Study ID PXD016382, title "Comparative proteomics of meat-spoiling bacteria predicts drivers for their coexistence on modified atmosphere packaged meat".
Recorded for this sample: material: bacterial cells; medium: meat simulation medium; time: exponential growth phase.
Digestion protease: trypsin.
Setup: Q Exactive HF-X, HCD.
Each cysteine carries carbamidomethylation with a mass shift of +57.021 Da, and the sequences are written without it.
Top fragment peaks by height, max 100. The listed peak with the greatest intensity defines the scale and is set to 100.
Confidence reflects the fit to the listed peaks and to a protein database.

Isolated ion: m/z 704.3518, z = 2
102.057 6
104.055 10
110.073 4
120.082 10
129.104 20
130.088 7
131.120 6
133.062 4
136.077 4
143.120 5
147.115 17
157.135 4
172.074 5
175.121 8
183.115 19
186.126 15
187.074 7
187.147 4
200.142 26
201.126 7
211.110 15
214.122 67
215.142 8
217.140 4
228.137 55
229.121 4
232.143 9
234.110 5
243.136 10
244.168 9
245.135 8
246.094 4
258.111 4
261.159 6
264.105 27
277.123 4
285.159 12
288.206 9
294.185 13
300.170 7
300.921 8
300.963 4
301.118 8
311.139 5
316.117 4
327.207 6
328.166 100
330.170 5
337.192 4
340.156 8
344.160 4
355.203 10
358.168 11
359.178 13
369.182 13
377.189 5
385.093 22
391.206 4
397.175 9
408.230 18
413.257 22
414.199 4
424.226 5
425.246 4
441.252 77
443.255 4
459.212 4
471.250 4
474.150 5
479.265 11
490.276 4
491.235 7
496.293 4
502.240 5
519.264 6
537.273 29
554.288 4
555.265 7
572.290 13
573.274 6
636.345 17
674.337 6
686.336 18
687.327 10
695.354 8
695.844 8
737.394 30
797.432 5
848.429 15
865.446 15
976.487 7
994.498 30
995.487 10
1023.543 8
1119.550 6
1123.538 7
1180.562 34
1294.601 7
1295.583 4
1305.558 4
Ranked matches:
#1 LNGEEQTVENFK, probability 0.99
Mods: none
Elemental formula: C60H94N16O23
Theoretical neutral mass: 1406.6678 Da
Share of listed intensity explained: 37%
Backbone bonds with an ion: 11 of 11
Source protein: Copper-exporting P-type ATPase (RAK27_10975, A0AAW9K6Z7)
Location: 484-495
Residues the ladder does not order: none
Explained peaks: 102.057 -> Imm-E; 120.082 -> Imm-F; 129.104 -> y1-H2O+; 130.088 -> y1-NH3+; 147.115 -> y1+; 200.142 -> a2+; 211.110 -> b2-NH3+; 228.137 -> b2+; 285.159 -> b3+; 294.185 -> y2+; 301.118 -> internal-NGE; 316.117 -> internal-GEE; 330.170 -> internal-TVE; 391.206 -> y3-NH3+; 397.175 -> b4-NH3+; 408.230 -> y3+; 414.199 -> b4+; 424.226 -> y7-H2O++; 519.264 -> y4-H2O+; 537.273 -> y4+; 636.345 -> y5+; 695.844 -> p-NH3++; 737.394 -> y6+; 848.429 -> y7-NH3+; 865.446 -> y7+; 976.487 -> y8-H2O+; 994.498 -> y8+; 1123.538 -> y9+; 1180.562 -> y10+; 1294.601 -> y11+